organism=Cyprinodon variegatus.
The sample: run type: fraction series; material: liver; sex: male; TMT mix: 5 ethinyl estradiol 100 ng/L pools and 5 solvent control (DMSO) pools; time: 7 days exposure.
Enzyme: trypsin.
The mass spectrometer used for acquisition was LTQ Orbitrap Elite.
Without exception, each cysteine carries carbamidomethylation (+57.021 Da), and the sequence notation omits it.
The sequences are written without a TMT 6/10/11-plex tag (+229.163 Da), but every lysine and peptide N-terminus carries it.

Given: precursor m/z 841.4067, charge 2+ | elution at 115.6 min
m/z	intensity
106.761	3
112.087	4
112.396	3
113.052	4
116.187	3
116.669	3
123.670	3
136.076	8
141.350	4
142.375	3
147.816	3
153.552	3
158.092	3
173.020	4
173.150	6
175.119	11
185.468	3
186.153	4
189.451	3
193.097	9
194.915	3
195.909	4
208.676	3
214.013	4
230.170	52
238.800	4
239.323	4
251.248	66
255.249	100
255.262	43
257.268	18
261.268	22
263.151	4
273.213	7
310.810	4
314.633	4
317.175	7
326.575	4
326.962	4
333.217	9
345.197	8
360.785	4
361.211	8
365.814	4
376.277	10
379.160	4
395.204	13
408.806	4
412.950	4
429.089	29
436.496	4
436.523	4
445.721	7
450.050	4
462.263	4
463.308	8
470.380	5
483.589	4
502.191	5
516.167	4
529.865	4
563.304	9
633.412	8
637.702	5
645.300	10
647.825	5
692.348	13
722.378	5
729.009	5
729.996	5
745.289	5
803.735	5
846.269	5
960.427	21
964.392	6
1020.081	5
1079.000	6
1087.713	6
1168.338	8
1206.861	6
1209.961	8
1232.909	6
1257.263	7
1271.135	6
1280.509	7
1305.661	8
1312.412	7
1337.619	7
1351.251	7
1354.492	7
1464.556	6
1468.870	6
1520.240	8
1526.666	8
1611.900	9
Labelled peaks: y1 +R = 175.119, y3 +GY = 395.204, y6 +VVE = 722.378, y11 = 1337.619, b1 +D = 345.197, b4 +NGE = 645.300, b6 +WE = 960.427, y1-NH3 = 158.092, immonium R-NH3 = 112.087, immonium Y = 136.076, cleaved tag = 230.170
Possible identities:
- DNGEWEVVEGYR	fairly high, 90%
Modified residues: only the fixed ones | Chemical formula: C71[13C]4H109N18[15N]O25 | Explained intensity: 17% | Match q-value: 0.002 | Protein match: Glutamate dehydrogenase (A0A3Q2DEG7) | Measured neutral mass: 1680.799 Da